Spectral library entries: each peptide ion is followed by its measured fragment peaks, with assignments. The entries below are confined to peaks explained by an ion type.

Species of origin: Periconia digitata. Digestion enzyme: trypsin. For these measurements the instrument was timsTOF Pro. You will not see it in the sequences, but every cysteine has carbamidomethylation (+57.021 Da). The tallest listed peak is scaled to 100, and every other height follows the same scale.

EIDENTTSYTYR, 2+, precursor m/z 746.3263
338.18,8 [y2]
340.15,10 [b3-H2O]
358.16,9 [b3]
439.23,15 [y3]
469.19,5 [b4-H2O]
487.20,10 [b4]
583.24,8 [b5-H2O]
601.24,8 [b5]
602.29,36 [y4]
616.26,12 [y10-H2O²⁺]
625.27,7 [y10²⁺]
684.28,23 [b6-H2O]
689.32,49 [y5]
702.29,11 [b6]
772.36,3 [y6-H2O]
785.33,8 [b7-H2O]
790.37,71 [y6]
872.35,4 [b8-H2O]
891.42,57 [y7]
1005.46,63 [y8]
1134.50,23 [y9]
1232.50,14 [y10-NH3]
1249.52,79 [y10]
1491.64,100 [prec]
Probability: 0.99